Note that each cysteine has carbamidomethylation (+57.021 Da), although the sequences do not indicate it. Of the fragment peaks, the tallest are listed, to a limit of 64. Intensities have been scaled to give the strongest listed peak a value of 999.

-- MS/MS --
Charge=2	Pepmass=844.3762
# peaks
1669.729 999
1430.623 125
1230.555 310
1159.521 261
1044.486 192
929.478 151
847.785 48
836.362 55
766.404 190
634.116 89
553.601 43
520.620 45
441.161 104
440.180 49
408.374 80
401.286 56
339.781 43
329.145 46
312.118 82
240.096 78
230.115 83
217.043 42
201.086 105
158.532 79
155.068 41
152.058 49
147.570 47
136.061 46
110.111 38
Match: QEAEADDYSYDLLR
How sure: 0.99
Modifications: none | Chemical formula: C72H106N18O29 | Theoretical neutral mass: 1686.7373 Da | Precursor mass error: +0.3 ppm | Share of listed intensity explained: 51% | Bonds covered: 8 of 13 | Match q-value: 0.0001 | Protein match: Metalloprotease LoiP (loiP, P25894) | Protein positions: 188-201 | Protein's organism: Escherichia coli | Precursor neutral mass: 1686.738 Da | Stretches of unproven order: Q1-E2, S9-D11, L12-R14
Fragment annotation: 201.086 internal EA; 230.115 a2; 240.096 b2-H2O; 312.118 b3-NH3; 329.145 b3; 401.286 y3; 440.180 b4-H2O; 441.161 b4-NH3; 766.404 y6; 929.478 y7; 1044.486 y8; 1159.521 y9; 1230.555 y10; 1430.623 y12

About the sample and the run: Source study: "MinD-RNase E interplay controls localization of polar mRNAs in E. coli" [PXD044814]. Source species: Escherichia coli. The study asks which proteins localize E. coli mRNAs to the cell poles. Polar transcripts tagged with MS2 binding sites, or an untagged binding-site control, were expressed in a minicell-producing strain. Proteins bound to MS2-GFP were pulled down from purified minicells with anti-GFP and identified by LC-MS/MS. enzyme=trypsin. Which instrument? Q Exactive Plus. The peak lists were processed by MaxQuant, which moves fragments of known charge to their 1+ m/z.